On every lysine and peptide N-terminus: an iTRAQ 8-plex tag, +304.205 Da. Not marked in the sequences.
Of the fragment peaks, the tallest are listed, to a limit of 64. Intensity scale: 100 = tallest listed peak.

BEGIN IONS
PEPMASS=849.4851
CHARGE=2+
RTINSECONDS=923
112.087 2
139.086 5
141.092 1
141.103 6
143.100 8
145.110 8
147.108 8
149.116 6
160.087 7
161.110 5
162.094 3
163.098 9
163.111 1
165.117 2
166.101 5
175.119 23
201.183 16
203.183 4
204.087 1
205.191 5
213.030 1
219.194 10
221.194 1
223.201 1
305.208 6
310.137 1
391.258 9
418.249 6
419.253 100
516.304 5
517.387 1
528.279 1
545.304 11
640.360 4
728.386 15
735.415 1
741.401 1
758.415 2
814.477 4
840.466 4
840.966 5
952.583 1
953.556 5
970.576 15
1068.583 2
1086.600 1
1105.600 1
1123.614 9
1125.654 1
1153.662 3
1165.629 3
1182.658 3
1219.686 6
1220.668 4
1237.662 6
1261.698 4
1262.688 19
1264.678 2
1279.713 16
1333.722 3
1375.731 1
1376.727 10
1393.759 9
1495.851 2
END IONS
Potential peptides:
1. NPPDIVGRPSSVR: 99%
Modified residues: only the fixed ones | Precursor mass error: +1.7 ppm | Intensity explained: 56% | Observed mass: 1696.956 Da | Stretches of unproven order: P3-D4, I5-R8, P9-V12
Peak labels: 175.119 is y1+, 545.304 is y5+, 970.576 is y9+, 1182.658 is y11+, 1279.713 is y12+, 640.360 is y12++, 419.253 is b1+, 516.304 is b2+, 728.386 is b4+, 1153.662 is b8+, 528.279 is y5-NH3+, 741.401 is y7-NH3+, 953.556 is y9-NH3+, 1068.583 is y10-NH3+, 1165.629 is y11-NH3+, 1261.698 is y12-H2O+, 1262.688 is y12-NH3+, 391.258 is a1+, 840.966 is precursor-NH3++, 310.137 is int(PPD), 112.087 is imm(R-NH3)

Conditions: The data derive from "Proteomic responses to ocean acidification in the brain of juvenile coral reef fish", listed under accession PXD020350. The sample was taken from Acanthochromis polyacanthus. Recorded for this sample: material: whole brain; time: juvenile, 5 weeks old; extract: protein, tryptic peptides, SCX fractionated; mixed channels: control and elevated CO2 (short-term, long-term, inter-generational) for sensitive and tolerant parental phenotypes. The protease used was trypsin. Instrument of acquisition: Q Exactive HF.